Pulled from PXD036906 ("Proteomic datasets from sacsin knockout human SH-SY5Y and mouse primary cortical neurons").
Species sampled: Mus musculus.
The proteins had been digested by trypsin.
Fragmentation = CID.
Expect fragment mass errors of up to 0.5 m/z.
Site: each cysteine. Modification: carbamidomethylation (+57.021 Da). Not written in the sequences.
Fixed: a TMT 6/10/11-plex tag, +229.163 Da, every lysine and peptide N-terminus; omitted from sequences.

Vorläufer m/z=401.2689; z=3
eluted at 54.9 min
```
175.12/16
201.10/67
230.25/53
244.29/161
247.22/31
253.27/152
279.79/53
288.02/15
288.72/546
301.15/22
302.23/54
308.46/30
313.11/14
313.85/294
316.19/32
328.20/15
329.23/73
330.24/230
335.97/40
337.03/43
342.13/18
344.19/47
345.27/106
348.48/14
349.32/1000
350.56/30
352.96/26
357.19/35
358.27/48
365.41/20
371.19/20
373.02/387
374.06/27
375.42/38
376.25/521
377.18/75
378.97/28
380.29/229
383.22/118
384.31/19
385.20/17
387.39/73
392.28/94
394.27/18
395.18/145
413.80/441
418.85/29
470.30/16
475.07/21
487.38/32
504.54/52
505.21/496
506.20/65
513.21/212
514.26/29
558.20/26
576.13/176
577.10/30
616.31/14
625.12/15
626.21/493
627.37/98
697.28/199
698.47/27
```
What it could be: {"VAILAEK": "strong"}
Calculated mass: 1200.7848 Da | Explained intensity: 69% | Cleavages seen: 5 of 6 | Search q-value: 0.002 | Measured neutral mass: 1200.785 Da
Assigned peaks: y2^2 (253.27); y3^2 (288.72); a1 (301.15); b4^2 (313.85); b1 (329.23); y4^2 (345.27); b5^2 (349.32); y1 (376.25); y1+i (377.18); parent-H2O^3 (395.18); b6^2 (413.80); y2 (505.21); y2+i (506.20); b3 (513.21); b3+i (514.26); y3-H2O (558.20); y3 (576.13); y3+i (577.10); b4 (626.21); b4+i (627.37); b5 (697.28); b5+i (698.47)